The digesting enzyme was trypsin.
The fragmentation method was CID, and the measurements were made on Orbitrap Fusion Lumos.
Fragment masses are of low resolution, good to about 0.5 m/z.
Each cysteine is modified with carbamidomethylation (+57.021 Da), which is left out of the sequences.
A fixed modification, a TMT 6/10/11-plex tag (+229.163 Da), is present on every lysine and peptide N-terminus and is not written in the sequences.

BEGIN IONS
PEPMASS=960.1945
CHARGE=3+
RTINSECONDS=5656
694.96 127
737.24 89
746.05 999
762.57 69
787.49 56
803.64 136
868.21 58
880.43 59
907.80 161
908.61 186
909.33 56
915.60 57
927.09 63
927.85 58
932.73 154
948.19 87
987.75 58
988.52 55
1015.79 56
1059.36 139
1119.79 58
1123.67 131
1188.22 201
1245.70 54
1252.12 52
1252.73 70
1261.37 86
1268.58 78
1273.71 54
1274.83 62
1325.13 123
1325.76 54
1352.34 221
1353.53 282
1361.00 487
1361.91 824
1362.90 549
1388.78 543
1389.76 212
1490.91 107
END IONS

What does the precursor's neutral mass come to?
Evaluating 3 × (m/z − 1.00728) gives 2877.562 Da.

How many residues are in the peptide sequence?
The peptide is 15 residues long.

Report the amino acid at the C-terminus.
K (lysine).

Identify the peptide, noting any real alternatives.
1. LWKEEEDGQWKEEQK (99%)

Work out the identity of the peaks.
746.05 -> y8^2, 1388.78 -> b7, 1389.76 -> b7 M+1, 1188.22 -> b13^2, 932.73 -> y11^2, 1059.36 -> b11^2, 803.64 -> y9^2, 1123.67 -> b12^2, 694.96 -> b7^2, 1490.91 -> y8, 737.24 -> y8-18^2, 1268.58 -> y14^2, 762.57 -> y4, 880.43 -> b10^2, 868.21 -> y10^2, 1119.79 -> y5, 1015.79 -> b4, 787.49 -> b9^2, 1273.71 -> b6, 1252.12 -> b14^2